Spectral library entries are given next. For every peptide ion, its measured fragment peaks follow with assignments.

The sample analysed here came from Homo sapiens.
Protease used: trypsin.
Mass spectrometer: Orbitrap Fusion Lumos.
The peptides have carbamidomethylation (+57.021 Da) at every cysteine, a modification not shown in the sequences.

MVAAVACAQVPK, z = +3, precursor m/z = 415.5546
104.05 12 [immonium M], 129.10 22 [y1-H2O]
133.04 22 [immonium C(cam)], 147.11 24 [y1]
171.11 10, 173.13 57
178.29 19, 185.17 56
200.10 15, 201.12 11
202.11 10, 203.12 25 [a2]
213.16 10, 216.12 13
226.16 12 [y2-H2O], 231.12 11 [b2]
232.08 12, 242.15 21 [VAA internal]
244.17 73 [y2], 260.20 15
302.15 22 [b3], 327.97 13
343.23 12 [y3], 344.98 44
345.98 100, 346.98 31
359.20 10, 360.13 26 [CAQ internal]
373.19 39 [b4], 432.26 11
472.27 15, 531.33 19
532.32 16, 542.33 23 [y5]
618.38 61, 631.38 15
632.38 63, 702.37 13 [y6]
717.43 19, 718.42 11
Estimated probability: 99%

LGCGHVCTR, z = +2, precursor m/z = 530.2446
104.09 18, 107.97 94
125.41 16, 128.73 18
133.04 19 [immonium C(cam)], 133.98 26
138.47 17, 142.95 33
148.13 19, 150.79 20
172.88 22, 175.12 27 [y1]
178.32 86, 215.07 24
246.09 23, 265.94 26
369.81 24, 436.20 31 [y3]
445.20 51 [y7^2+], 454.98 32
473.71 100 [y8^2+], 515.33 37
521.29 31, 535.27 61 [y4]
672.33 53 [y5], 729.35 74 [y6]
1009.89 23
Estimated probability: 99%